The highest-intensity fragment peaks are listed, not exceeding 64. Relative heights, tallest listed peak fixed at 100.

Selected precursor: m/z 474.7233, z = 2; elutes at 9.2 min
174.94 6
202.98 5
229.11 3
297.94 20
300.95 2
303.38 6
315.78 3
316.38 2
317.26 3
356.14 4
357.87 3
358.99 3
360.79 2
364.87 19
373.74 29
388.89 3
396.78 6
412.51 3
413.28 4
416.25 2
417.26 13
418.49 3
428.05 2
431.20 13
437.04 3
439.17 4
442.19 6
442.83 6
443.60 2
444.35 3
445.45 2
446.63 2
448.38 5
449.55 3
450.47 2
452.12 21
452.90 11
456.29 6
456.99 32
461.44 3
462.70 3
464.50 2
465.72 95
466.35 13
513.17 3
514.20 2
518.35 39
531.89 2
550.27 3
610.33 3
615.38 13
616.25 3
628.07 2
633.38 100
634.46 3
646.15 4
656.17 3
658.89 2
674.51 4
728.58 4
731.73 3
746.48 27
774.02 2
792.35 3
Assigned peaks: 417.26 (y3), 518.35 (y4), 633.38 (y5), 746.48 (y6), 373.74 (y6++), 202.98 (b2), 431.20 (b4), 615.38 (y5-H2O), 364.87 (y6-H2O++), 297.94 (b3-H2O), 413.28 (b4-H2O), 465.72 (prec-H2O++), 634.46 (y5 isotope)
Sequence: DSLDTNQR (high)
Monoisotopic mass: 947.4308 Da | Precursor error: +1.3 ppm | Share of listed intensity explained: 62% | Taxon: Acetobacterium wieringae | Stretches of unproven order: D1-S2, N6-R8

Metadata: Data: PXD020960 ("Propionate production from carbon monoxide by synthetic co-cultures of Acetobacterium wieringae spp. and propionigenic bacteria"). Species in the dataset: Acetobacterium wieringae and Anaerotignum neopropionicum DSM 3847. Sample conditions: strain: Acetobacterium wieringae strain JM + Anaerotignum neopropionicum DSM 3847; material: cell pellet; treatment: carbon monoxide with 20 mM acetate; medium: basal medium with 1 mM formate, 0.1 g/L yeast extract, 20 mM acetate, CO/N2/CO2 (50:30:20) headspace; time: day 4; extract: SDS lysate, in-gel trypsin digest; fraction: gel slice 2. Protein digestion was performed with trypsin. Data were collected with CID fragmentation on LTQ Orbitrap. Low-resolution MS/MS; allow 0.5 m/z on fragment masses.